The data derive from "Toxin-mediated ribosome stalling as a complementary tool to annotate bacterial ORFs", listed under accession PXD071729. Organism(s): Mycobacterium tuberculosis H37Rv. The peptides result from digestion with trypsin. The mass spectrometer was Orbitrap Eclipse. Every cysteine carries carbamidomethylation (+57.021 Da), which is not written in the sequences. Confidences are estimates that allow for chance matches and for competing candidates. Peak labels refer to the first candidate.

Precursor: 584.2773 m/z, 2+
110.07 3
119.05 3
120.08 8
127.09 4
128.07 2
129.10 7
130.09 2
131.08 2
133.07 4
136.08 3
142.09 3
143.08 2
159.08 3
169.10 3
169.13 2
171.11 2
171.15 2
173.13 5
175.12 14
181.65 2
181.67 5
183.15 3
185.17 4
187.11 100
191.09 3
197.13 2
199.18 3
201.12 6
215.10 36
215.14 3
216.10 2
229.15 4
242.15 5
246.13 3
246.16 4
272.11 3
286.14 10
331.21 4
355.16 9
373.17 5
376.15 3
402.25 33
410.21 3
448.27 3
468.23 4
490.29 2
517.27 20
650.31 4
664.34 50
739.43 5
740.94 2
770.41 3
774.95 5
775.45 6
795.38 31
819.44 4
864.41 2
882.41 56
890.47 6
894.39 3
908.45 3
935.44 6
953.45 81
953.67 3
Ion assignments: 175.12 y1, 246.16 y2, 402.25 y4, 517.27 y5, 664.34 y6, 795.38 y7, 882.41 y8, 953.45 y9, 215.10 b2, 286.14 b3, 373.17 b4, 864.41 y8-H2O, 935.44 y9-H2O, 468.23 y9-H2O(2+), 355.16 b4-H2O, 187.11 a2, 131.08 int(AS-CO), 159.08 int(AS), 171.11 int(VA), 120.08 Imm-F
Possible peptides:
1. DVASMFDGVAR (almost certain, 99%)
PTMs: none; Chemical formula: C49H78N14O17S; Theoretical neutral mass: 1166.5390 Da; Bonds covered: 8 of 10; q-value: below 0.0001; Species: Mycobacterium tuberculosis; Observed mass: 1166.540 Da; Residues whose order the peaks leave open: D1-V2, G8-V9